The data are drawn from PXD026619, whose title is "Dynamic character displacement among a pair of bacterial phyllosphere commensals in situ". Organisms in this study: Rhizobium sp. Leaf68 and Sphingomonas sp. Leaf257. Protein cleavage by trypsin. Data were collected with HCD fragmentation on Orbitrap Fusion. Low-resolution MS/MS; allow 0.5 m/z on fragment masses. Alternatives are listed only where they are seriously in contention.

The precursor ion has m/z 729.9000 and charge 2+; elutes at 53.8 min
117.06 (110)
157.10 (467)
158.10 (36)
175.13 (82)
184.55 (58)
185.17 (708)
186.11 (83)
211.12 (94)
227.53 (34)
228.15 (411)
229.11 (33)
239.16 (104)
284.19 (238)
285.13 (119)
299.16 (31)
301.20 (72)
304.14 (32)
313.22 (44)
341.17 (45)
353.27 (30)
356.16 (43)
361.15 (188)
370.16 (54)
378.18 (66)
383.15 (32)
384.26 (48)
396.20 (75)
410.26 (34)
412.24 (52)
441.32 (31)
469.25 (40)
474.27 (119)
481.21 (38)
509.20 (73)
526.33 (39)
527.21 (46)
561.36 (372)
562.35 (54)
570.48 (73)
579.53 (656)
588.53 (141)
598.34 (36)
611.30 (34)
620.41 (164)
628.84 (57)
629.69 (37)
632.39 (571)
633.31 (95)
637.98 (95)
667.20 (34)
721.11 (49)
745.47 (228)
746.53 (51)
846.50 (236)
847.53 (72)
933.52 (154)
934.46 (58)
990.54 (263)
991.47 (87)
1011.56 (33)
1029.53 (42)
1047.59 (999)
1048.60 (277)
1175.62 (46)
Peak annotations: y11+ (1047.59), b2+ (185.17), y12-H2O++ (579.53), y6+ (632.39), a2+ or y1-H2O+ (157.10), y5+ (561.36), y11+ 13C (1048.60), y10+ (990.54), b3+ (284.19), y8+ (846.50), y7+ (745.47), y3+ (361.15), y9+ (933.52), y12++ (588.53), y4+ (474.27), y13++ (637.98), y6+ 13C (633.31), y10+ 13C (991.47), y1+ (175.13), b6-NH3+ (509.20), y8+ 13C (847.53), y9+ 13C (934.46), y5+ 13C (562.35), b4+ (412.24), y7+ 13C (746.53), p-H2O++ (721.11), a4+ (384.26), y12+ (1175.62), y11-H2O+ (1029.53), b5+ (469.25), b6+ (526.33), y2+ (304.14), a5+ (441.32)
Peptide matches:
1) AIVQGGSTIASLGER | 99%
Mods: none
Calculated monoisotopic mass: 1457.7838 Da
Share of listed intensity explained: 76%
Bonds covered: 13 of 14
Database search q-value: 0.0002
Observed mass: 1457.785 Da